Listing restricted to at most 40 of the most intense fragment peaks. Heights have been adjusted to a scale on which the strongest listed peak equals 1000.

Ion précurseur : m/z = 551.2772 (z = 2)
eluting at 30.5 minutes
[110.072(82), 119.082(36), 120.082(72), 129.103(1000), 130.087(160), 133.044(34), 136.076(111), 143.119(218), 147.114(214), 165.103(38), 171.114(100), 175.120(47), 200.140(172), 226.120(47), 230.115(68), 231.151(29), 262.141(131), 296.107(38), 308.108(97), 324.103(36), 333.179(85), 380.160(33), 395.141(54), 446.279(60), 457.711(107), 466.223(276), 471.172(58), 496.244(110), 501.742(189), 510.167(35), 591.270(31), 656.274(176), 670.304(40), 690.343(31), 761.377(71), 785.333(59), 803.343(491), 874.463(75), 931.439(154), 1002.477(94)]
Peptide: VAKFC(cam)YADK
P(correct): 0.99
Modifications: carbamidomethylation on C5 | Formula: C50H76N12O14S | Calculated monoisotopic mass: 1100.5325 Da | Organism: Homo sapiens | Stretches of unproven order: none
Fragment annotation: 120.082 [Imm-F], 129.103 [y1-H2O], 130.087 [y1-NH3], 133.044 [Imm-C(cam)], 136.076 [Imm-Y], 143.119 [a2], 147.114 [y1], 171.114 [b2], 200.140 [internal AK], 262.141 [y2], 296.107 [internal C(cam)Y-CO], 308.108 [internal FC(cam)], 324.103 [internal C(cam)Y], 333.179 [y3], 395.141 [internal C(cam)YA], 446.279 [b4], 457.711 [y7-NH3++], 466.223 [y7++], 471.172 [internal FC(cam)Y], 496.244 [y4], 501.742 [y8++], 510.167 [internal C(cam)YAD], 656.274 [y5], 785.333 [y6-H2O], 803.343 [y6], 931.439 [y7], 1002.477 [y8]

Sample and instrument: Derived from Homo sapiens. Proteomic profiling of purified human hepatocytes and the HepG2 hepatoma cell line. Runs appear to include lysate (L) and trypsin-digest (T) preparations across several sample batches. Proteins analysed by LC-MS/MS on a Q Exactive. Sample details: method: Q Exactive, LC-MS/MS. Digested with trypsin. The fragmentation method was HCD.